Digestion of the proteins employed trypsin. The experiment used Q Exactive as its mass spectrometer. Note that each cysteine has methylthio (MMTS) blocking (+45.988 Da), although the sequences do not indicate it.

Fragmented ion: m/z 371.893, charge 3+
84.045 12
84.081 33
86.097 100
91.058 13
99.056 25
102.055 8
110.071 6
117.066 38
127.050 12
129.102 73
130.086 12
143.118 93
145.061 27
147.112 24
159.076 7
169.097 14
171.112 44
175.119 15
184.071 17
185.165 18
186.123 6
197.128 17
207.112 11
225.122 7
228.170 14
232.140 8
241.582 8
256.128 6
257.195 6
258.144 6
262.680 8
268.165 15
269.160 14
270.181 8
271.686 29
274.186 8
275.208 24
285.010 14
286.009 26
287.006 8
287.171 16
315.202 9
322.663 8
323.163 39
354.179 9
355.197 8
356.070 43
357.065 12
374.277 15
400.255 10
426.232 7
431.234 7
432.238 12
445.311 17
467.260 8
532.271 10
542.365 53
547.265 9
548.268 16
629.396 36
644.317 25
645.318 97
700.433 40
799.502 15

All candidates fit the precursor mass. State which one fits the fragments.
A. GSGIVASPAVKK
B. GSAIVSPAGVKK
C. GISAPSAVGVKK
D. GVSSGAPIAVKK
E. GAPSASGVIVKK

A - GSGIVASPAVKK. b and y ions that find a matching peak: 12 for A, 4 for B, 6 for C, 4 for D and 3 for E.

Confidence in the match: confident
Marked peaks: 84.081 [imm(K-NH3)] | 86.097 [imm(L/I)] | 117.066 [a2] | 127.050 [b2-H2O] | 129.102 [y1-H2O] | 130.086 [y1-NH3] | 145.061 [b2] | 147.112 [y1] | 184.071 [b3-H2O] | 256.128 [internal-ASP] | 257.195 [y2-H2O] | 258.144 [internal-SGI] | 268.165 [internal-PAV] | 270.181 [internal-GIV] | 271.686 [y5++] | 275.208 [y2] | 315.202 [y6++] | 355.197 [internal-VASP] | 374.277 [y3] | 400.255 [y8++] | 445.311 [y4] | 467.260 [b6-H2O] | 542.365 [y5] | 629.396 [y6] | 700.433 [y7] | 799.502 [y8]